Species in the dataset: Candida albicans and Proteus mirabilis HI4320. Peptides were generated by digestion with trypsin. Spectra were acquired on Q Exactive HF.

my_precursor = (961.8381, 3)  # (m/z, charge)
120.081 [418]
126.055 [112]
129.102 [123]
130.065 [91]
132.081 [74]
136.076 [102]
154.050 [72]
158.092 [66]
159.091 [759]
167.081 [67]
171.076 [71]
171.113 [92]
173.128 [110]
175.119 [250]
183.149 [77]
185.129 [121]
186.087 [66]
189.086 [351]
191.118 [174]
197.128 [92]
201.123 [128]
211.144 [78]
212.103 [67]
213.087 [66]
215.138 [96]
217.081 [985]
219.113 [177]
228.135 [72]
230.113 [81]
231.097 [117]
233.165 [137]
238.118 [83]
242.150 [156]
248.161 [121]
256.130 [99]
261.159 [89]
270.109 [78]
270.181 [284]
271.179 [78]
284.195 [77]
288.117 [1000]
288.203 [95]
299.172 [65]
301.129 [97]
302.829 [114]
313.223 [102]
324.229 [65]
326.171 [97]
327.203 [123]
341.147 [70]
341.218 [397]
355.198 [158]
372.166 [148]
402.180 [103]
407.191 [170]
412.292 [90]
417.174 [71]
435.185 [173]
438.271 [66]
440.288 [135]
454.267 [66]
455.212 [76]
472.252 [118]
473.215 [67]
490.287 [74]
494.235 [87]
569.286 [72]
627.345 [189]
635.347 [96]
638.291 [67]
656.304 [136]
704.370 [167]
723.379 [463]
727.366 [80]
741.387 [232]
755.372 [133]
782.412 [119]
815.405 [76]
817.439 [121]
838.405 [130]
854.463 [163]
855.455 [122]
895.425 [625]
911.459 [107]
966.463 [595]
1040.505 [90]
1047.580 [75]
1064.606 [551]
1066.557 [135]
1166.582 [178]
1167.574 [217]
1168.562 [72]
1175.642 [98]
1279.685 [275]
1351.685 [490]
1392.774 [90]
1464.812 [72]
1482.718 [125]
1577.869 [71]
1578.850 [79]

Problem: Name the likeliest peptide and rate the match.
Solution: SEAFLQTELTWNALSQPLLNHEITK
Assignment confidence: 99%
Other candidates: none

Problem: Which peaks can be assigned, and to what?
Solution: imm F = 120.081 | y1-H2O = 129.102 | imm W = 159.091 | a2 = 189.086 | b2 = 217.081 | y2 = 248.161 | b3-H2O = 270.109 | b3 = 288.117 | int(NAL) = 299.172 | int(PLL) = 324.229 | int(WNA) = 372.166 | a4 = 407.191 | b4-H2O = 417.174 | b4 = 435.185 | int(PLLN) = 438.271 | int(TWNA) = 473.215 | y4 = 490.287 | int(LNHE) = 494.235 | y5 = 627.345 | int(PLLNHE) = 704.370 | y6-H2O = 723.379 | y6 = 741.387 | y7 = 854.463 | y9-NH3 = 1047.580 | y9 = 1064.606 | y10-NH3 = 1175.642 | y11 = 1279.685 | y12 = 1392.774 | y14 = 1577.869
Further peaks fit a co-eluting peptide: GVLAVMPTIEEFPYTVR, 2+, precursor 961.51. Ions: y1 = 175.119 | b3 = 270.181 | b4 = 341.218 | b5 = 440.288 | y5 = 635.347 | y6 = 782.412 | y7 = 911.459 | y8 = 1040.505 | y11 = 1351.685 | y12 = 1482.718